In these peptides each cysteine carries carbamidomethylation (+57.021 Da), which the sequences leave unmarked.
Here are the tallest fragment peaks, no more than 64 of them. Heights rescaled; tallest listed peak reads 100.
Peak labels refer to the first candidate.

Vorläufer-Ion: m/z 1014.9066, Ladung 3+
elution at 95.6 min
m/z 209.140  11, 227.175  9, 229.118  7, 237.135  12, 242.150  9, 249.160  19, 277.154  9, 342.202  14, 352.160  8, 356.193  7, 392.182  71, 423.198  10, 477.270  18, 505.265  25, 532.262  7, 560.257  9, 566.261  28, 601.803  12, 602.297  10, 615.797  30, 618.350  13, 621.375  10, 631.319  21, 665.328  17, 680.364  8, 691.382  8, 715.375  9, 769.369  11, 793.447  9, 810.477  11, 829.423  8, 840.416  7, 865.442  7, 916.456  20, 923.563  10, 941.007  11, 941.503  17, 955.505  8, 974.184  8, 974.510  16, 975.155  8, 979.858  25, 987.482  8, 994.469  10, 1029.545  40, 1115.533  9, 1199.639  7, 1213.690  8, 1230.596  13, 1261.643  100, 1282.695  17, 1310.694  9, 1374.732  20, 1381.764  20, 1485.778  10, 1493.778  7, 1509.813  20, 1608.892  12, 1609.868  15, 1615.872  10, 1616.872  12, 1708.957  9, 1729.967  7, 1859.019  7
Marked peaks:
- y5, 621.375
- y7 +ED, 865.442
- y11, 1261.643
- y11^2, 631.319
- y12 +L, 1374.732
- y14 +LQ, 1615.872
- b2 +LY, 277.154
- b3 +D, 392.182
- b4 +I, 505.265
- b5 +I, 618.350
- a2, 249.160
- a4, 477.270
- internal DII, 342.202
- internal LQN, 356.193
- y14+i, 1616.872
Top candidate: LYDIILQNLVELLQLPGLEEDKAFQK, fairly confident
Modifications: none
Formula: C141H228N32O42
Theoretical neutral mass: 3041.6689 Da
Precursor mass error: +9.6 ppm
Matched intensity: 37%
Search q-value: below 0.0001
Species: Homo sapiens
Observed mass: 3041.698 Da

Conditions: Source organism: Homo sapiens. Paclitaxel-arrested 293T cells lysed, anti-FLAG immunoprecipitation, SDS-PAGE, in-gel tryptic digestion; nano-LC C18 120 min gradient, Q Exactive HF-X DDA, ion trap CID MS/MS; Sequest HT/Proteome Discoverer and SAINT scoring. The sample: strain: HEK293T; material: cells; treatment: paclitaxel (mitotic arrest); time: mitosis; medium: DMEM with 10% fetal bovine serum; extract: anti-FLAG immunoprecipitation, in-gel digest. Digestion protease: trypsin. The method of fragmentation was HCD.